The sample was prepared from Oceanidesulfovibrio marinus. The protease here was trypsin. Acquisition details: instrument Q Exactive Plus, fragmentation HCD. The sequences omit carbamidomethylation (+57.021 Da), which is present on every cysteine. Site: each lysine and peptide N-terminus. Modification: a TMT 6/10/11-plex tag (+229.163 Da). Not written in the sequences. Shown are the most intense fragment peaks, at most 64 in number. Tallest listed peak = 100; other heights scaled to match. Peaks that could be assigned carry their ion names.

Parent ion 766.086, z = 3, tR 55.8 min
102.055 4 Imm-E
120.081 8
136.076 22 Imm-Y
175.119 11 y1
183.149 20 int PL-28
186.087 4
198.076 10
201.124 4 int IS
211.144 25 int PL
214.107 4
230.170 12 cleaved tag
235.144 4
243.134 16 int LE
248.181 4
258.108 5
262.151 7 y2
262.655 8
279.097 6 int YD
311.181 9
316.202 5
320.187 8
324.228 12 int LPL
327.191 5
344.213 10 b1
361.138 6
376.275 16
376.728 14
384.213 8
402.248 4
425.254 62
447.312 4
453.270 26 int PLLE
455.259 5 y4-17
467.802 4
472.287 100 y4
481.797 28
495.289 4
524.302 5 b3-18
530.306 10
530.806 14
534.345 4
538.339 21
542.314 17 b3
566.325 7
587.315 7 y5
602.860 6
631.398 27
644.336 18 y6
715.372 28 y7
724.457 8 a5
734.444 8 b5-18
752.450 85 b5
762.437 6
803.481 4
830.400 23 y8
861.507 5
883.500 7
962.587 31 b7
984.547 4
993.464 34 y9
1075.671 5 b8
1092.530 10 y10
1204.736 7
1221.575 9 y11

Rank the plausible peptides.
NPTPLPLLEVYDAGDPISR (99%)

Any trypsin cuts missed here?
Zero.